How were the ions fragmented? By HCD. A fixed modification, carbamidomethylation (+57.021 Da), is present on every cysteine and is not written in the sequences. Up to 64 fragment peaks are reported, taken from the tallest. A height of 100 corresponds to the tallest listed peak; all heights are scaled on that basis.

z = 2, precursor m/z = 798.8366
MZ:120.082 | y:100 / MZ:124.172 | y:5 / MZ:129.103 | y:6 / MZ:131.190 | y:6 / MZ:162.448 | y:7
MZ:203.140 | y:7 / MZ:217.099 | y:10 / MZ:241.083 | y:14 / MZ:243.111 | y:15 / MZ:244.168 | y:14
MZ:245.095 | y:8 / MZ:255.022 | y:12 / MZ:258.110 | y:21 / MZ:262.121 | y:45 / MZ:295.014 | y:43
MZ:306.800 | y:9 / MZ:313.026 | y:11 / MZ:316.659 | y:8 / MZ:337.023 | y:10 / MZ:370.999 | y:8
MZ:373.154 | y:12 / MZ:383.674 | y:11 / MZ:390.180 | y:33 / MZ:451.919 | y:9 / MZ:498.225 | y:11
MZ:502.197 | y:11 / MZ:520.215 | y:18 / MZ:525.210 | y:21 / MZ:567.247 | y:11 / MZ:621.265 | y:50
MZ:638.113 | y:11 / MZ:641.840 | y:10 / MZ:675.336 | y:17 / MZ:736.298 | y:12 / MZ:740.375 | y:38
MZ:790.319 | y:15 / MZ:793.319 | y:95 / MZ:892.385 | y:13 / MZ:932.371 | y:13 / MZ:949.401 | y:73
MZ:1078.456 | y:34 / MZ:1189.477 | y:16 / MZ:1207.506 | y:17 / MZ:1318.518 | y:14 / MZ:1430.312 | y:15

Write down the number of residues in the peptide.
14 residues long.

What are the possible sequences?
1. FNQEEGVGDTHNSY - 99%

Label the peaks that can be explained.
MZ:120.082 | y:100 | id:imm(F) / MZ:124.172 | y:5 | id:? / MZ:129.103 | y:6 | id:? / MZ:131.190 | y:6 | id:? / MZ:162.448 | y:7 | id:?
MZ:203.140 | y:7 | id:? / MZ:217.099 | y:10 | id:? / MZ:241.083 | y:14 | id:? / MZ:243.111 | y:15 | id:int(NQ) / MZ:244.168 | y:14 | id:?
MZ:245.095 | y:8 | id:b2-NH3+ / MZ:255.022 | y:12 | id:? / MZ:258.110 | y:21 | id:int(QE) / MZ:262.121 | y:45 | id:b2+ / MZ:295.014 | y:43 | id:?
MZ:306.800 | y:9 | id:? / MZ:313.026 | y:11 | id:? / MZ:316.659 | y:8 | id:? / MZ:337.023 | y:10 | id:? / MZ:370.999 | y:8 | id:?
MZ:373.154 | y:12 | id:b3-NH3+ / MZ:383.674 | y:11 | id:? / MZ:390.180 | y:33 | id:b3+ / MZ:451.919 | y:9 | id:? / MZ:498.225 | y:11 | id:?
MZ:502.197 | y:11 | id:b4-NH3+ / MZ:520.215 | y:18 | id:y4+ / MZ:525.210 | y:21 | id:? / MZ:567.247 | y:11 | id:? / MZ:621.265 | y:50 | id:y5+
MZ:638.113 | y:11 | id:? / MZ:641.840 | y:10 | id:? / MZ:675.336 | y:17 | id:? / MZ:736.298 | y:12 | id:y6+ / MZ:740.375 | y:38 | id:?
MZ:790.319 | y:15 | id:precursor-NH3++ / MZ:793.319 | y:95 | id:y7+ / MZ:892.385 | y:13 | id:y8+ / MZ:932.371 | y:13 | id:y9-NH3+ / MZ:949.401 | y:73 | id:y9+
MZ:1078.456 | y:34 | id:y10+ / MZ:1189.477 | y:16 | id:y11-H2O+ / MZ:1207.506 | y:17 | id:y11+ / MZ:1318.518 | y:14 | id:y12-NH3+ / MZ:1430.312 | y:15 | id:?

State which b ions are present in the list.
b2 and b3.

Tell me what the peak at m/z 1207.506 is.
mz=1207.506; ion=y11+; description=the last 11 residues (EEGVGDTHNSY), charge 1+

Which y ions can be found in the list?
y4, y5, y6, y7, y8, y9, y10 and y11.

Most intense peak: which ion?
The signal at m/z 120.082 is annotated imm(F): the immonium ion of phenylalanine.